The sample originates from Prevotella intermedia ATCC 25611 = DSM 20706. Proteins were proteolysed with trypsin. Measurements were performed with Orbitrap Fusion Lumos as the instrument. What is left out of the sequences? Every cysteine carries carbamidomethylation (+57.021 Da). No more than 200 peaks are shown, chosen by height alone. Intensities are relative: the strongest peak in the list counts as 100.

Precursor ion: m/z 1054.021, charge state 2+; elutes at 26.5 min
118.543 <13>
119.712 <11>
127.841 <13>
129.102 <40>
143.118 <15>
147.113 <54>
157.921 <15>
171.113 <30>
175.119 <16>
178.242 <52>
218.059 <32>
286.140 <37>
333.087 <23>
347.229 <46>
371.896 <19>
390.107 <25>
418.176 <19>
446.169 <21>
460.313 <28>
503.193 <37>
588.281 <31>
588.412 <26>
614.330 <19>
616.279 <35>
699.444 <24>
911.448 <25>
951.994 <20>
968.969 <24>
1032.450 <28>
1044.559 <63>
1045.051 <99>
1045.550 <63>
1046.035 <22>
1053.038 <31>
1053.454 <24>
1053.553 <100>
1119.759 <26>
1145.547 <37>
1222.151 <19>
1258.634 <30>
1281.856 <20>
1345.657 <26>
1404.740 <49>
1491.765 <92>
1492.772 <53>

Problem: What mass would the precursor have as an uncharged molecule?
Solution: First m/z − 1.00728, then × 2: 2106.027 Da.

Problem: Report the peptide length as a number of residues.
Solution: Residues: 20.

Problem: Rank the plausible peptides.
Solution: GLDCGISGNSGKDEEKLTVK (0.99)

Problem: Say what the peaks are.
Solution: 129.10 y1-H2O+; 143.12 a2+; 147.11 y1+; 171.11 b2+; 218.06 int(CG); 286.14 b3+; 333.09 int(DCG); 347.23 y3+; 418.18 a4+; 446.17 b4+; 460.31 y4+; 503.19 b5+; 588.28 a6+; 588.41 y5+; 616.28 b6+; 699.44 y6-H2O+; 911.45 y17++; 968.97 y18++; 1404.74 y13+; 1491.77 y14+; 1492.77 y14+ M+1

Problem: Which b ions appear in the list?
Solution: b2, b3, b4, b5 and b6.

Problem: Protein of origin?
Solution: Peptidase (CUB97_09605, A0A2M8M370), residues 552 to 571 (other genes whose proteins hold it: 11).

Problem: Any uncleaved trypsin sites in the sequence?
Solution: 2, C-terminal to K12 and K16.